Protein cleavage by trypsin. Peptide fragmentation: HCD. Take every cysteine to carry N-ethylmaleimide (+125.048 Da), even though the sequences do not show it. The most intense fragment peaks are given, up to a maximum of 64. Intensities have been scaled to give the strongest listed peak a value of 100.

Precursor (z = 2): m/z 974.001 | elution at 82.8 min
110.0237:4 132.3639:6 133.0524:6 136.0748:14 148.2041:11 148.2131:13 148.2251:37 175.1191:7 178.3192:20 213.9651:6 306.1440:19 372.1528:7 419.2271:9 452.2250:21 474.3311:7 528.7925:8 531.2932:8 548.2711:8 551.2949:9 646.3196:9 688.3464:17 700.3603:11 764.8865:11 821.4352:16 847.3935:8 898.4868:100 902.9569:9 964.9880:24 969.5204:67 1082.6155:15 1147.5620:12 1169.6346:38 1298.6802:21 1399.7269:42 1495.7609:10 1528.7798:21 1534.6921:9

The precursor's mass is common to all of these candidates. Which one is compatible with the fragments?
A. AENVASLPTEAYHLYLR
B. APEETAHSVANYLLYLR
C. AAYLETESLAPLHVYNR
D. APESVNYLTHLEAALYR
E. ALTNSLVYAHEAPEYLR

The answer is C, AAYLETESLAPLHVYNR. For the b and y ions, the match counts are 1 for A, 1 for B, 19 for C, 1 for D and 1 for E.

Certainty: confident
Assigned peaks:
- 136.0748: Y immonium
- 175.1191: y1
- 306.1440: b3
- 419.2271: b4
- 452.2250: y3
- 548.2711: b5
- 551.2949: y4
- 688.3464: y5
- 700.3603: y12²⁺
- 764.8865: y13²⁺
- 821.4352: y14²⁺
- 847.3935: b8-H2O
- 898.4868: y7
- 902.9569: y15²⁺
- 964.9880: prec-H2O²⁺
- 969.5204: y8
- 1082.6155: y9
- 1169.6346: y10
- 1298.6802: y11
- 1399.7269: y12
- 1495.7609: b14
- 1528.7798: y13